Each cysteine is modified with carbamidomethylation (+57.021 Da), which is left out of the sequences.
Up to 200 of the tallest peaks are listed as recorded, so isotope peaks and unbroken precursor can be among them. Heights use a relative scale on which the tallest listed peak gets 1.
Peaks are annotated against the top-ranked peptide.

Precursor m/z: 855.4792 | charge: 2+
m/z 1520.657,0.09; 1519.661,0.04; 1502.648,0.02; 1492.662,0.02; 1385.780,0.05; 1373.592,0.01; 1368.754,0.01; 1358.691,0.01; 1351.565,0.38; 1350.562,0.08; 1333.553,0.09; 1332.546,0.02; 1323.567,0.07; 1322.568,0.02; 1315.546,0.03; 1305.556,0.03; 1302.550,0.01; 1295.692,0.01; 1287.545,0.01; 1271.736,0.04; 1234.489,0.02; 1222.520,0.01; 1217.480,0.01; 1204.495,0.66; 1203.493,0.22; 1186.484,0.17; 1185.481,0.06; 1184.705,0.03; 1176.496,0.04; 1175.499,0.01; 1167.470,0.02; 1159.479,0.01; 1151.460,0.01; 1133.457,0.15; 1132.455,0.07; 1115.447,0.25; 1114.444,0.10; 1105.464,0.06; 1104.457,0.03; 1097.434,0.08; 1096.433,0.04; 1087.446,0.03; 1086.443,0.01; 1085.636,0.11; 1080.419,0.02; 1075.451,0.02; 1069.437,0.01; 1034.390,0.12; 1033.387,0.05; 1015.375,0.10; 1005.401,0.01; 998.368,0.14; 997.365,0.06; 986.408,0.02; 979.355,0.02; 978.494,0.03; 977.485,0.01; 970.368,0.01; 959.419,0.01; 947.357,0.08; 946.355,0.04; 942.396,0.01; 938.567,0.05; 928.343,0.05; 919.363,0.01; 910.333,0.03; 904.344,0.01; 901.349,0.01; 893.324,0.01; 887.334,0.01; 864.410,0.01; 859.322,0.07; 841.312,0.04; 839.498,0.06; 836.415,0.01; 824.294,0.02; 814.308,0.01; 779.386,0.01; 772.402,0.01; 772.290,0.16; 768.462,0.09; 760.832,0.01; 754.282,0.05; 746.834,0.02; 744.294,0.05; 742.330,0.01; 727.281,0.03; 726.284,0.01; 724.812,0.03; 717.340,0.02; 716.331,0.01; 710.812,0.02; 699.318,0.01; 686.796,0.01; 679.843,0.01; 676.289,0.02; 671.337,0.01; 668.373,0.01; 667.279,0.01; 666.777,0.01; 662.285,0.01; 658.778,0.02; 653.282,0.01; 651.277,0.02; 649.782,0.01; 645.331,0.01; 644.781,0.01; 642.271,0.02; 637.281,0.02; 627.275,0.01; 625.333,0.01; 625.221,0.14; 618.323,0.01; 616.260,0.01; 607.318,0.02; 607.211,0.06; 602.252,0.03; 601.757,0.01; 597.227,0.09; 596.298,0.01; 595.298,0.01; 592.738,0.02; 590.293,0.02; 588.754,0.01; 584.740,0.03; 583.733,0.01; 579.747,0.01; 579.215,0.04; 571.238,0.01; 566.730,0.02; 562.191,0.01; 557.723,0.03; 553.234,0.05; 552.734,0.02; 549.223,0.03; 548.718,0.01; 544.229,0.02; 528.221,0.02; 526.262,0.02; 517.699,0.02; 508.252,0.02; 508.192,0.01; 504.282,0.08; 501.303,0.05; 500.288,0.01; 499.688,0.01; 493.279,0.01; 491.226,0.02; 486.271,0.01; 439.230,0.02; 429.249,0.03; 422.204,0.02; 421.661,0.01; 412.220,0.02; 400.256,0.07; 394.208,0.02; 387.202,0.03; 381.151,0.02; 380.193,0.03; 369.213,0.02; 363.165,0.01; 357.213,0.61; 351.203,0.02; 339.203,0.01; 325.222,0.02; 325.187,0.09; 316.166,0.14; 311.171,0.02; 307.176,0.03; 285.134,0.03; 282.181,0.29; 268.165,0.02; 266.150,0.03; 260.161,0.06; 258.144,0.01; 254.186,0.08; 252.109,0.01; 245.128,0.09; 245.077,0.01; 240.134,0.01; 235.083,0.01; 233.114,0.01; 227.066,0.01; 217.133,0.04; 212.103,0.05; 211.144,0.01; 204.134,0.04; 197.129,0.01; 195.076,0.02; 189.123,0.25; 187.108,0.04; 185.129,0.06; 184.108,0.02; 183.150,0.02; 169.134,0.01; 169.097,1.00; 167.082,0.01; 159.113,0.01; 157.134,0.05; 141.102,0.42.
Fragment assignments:
a2	184.108
y2-NH3	187.108
b2-NH3	195.076
y2	204.134
b2	212.103
b3-H2O	307.176
b3	325.187
y4	400.256
b4-NH3	422.204
b4	439.230
y5	501.303
b5-H2O	508.252
b5	526.262
b6-H2O	607.318
b6	625.333
y8	768.462
b7	772.402
y9	839.498
y10	938.567
y11	1085.636
y12	1184.705
y13	1271.736
y14-NH3	1368.754
y14	1385.780
Candidates, best first:
1. NPLNSVFVAPAVTPVKG - probable
Matched intensity: 9%
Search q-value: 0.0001
Protein: Cyclic GMP-AMP phosphodiesterase SMPDL3A (Smpdl3a, P70158)
Position in protein: 305-321

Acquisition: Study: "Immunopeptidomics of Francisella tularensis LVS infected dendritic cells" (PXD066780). There was no protease digestion in this experiment. The experiment used Q Exactive as its mass spectrometer.